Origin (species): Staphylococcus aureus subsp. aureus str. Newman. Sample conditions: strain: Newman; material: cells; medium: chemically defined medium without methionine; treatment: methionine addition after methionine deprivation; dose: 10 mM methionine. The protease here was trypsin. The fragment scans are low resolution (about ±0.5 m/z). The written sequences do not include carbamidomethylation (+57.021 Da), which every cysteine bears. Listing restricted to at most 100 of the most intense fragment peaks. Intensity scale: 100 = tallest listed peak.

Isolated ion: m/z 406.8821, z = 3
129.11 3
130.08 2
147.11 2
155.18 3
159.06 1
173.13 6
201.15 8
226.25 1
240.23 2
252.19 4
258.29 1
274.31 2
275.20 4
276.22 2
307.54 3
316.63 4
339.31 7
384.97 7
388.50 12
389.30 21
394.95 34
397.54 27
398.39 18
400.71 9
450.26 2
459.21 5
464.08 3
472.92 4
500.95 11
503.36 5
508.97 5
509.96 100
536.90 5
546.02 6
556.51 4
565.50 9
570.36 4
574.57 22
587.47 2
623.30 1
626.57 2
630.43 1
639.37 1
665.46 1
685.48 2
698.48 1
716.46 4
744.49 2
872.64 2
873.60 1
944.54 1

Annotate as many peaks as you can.
147.11 y1 +K, 275.20 y2 +K, 503.36 y4 +VE, 252.19 y4++, 316.63 y5++ +E, 459.21 y7++ +RE, 509.96 y8++ +T, 574.57 y9++ +E, 201.15 b2 +AE, 587.47 b5 +TRE, 716.46 b6 +E, 944.54 b8 +VE, 472.92 b8++, 536.90 b9++ +K, 500.95 y8-H2O++, 565.50 y9-H2O++, 173.13 a2

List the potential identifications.
- AETREEVEKK - near certain, 99%

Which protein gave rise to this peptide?
DUF5067 domain-containing protein (NWMN_0753, A0A0H3K6U8), residues 201 to 210.

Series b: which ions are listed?
b2, b5, b6, b8 and b9.